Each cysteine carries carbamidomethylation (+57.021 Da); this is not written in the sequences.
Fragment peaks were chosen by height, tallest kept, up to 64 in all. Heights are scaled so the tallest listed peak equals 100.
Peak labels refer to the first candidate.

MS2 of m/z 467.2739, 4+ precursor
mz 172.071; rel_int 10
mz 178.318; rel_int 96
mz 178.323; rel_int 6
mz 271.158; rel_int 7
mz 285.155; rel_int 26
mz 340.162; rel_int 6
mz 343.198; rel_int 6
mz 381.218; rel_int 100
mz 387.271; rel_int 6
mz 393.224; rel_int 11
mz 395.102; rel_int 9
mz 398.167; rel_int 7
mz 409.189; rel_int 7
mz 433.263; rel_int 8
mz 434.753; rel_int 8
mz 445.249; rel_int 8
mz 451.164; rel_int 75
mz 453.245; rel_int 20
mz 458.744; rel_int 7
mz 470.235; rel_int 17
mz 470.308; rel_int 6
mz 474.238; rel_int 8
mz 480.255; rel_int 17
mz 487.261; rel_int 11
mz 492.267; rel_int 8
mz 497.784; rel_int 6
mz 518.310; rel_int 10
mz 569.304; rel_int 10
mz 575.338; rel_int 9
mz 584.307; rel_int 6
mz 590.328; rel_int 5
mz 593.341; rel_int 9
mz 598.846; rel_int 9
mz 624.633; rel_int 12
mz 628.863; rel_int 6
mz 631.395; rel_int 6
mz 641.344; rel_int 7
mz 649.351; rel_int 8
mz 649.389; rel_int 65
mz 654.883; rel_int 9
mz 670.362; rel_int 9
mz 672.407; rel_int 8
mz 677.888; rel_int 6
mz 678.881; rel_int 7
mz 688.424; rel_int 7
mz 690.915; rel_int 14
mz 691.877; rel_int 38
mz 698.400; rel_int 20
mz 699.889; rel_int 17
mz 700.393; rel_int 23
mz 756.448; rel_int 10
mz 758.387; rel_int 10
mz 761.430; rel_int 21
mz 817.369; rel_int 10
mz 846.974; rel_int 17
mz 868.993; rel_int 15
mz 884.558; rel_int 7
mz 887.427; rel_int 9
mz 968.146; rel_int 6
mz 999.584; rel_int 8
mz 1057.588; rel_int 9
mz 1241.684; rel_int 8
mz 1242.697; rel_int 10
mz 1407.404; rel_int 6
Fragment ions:
575.338,y5
688.424,y6
649.389,y12²⁺
433.263,y12³⁺
672.407,z6
884.558,z8
999.584,z9
690.915,z13²⁺
470.235,b4
569.304,b5
285.155,b5²⁺
487.261,c4
434.753,c8²⁺
492.267,c9²⁺
654.883,c12²⁺
698.400,c13²⁺
868.993,c16²⁺
846.974,y16-NH3²⁺
Proposed sequence: RTDPVPGKDIVLSLDIK
Estimated probability: 99%
Elemental formula: C83H144N22O26
Precursor error: +2.3 ppm
Intensity explained: 28%
Cleavages seen: 8 of 16
Neutral mass: 1865.066 Da
Order taken from the database: R1-P4, P6-K8, I10-V11, L14-I16

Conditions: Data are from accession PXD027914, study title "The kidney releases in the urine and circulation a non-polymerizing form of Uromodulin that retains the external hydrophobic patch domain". Experimental condition: organism: Homo sapiens; method: Orbitrap Fusion Lumos, trypsin digest, EThcD. The sample was digested using trypsin. Dissociation method: EThcD.